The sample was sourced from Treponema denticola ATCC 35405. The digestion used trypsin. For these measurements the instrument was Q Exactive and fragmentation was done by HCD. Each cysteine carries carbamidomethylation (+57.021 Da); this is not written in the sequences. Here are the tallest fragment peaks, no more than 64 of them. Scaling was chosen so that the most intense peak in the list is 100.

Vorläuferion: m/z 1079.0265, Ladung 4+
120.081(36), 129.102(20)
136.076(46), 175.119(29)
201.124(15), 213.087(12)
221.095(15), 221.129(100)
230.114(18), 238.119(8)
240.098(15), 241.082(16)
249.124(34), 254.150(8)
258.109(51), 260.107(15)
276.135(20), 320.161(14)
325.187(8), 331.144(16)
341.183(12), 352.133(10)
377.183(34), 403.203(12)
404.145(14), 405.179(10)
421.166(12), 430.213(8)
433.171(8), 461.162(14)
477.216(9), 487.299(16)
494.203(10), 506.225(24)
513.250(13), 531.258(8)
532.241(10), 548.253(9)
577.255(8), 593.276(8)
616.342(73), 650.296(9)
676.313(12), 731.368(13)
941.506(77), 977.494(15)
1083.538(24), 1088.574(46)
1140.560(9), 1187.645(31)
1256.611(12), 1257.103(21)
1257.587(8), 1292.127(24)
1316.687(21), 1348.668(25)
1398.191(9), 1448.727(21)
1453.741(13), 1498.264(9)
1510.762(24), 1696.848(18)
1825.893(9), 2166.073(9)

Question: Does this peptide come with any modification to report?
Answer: None.

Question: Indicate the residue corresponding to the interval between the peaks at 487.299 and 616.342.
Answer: A difference of 129.043 is observed; it matches glutamate (E), residue mass 129.043.

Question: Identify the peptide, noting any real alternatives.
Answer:
1. TFQEYGVYGMAAVTVIATMNPDKEWGHEVFPLDEQAIR - 0.99

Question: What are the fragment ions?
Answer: y1 (175.119); y4 (487.299); y5 (616.342); y6 (731.368); y8 (941.506); y9 (1088.574); y10 (1187.645); y11 (1316.687); y12 (1453.741); y13 (1510.762); y14 (1696.848); y15 (1825.893); y16^2 (977.494); y18 (2166.073); y18^2 (1083.538); y19^2 (1140.560); y21^2 (1256.611); y22^2 (1292.127); y23^2 (1348.668); y24^2 (1398.191); y25^2 (1448.727); y26^2 (1498.264); b2 (249.124); b3 (377.183); b4 (506.225); a2 (221.129); internal-VT (201.124); internal-PD (213.087); internal-QE-CO (230.114); internal-QE-H2O (240.098); internal-QE (258.109); internal-GMA (260.107); internal-FQ (276.135); internal-YGV (320.161); internal-GMAA (331.144); internal-PDK (341.183); internal-YGM (352.133); internal-FQE (405.179); internal-HEVF (513.250); immonium F (120.081); immonium Y (136.076); y21^2 isotope (1257.103)

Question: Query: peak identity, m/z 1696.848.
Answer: The signal at m/z 1696.848 corresponds to y14, namely the last 14 residues (WGHEVFPLDEQAIR), charge 1+.

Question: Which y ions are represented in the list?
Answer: y1, y4, y5, y6, y8, y9, y10, y11, y12, y13, y14, y15, y16, y18, y19, y21, y22, y23, y24, y25 and y26.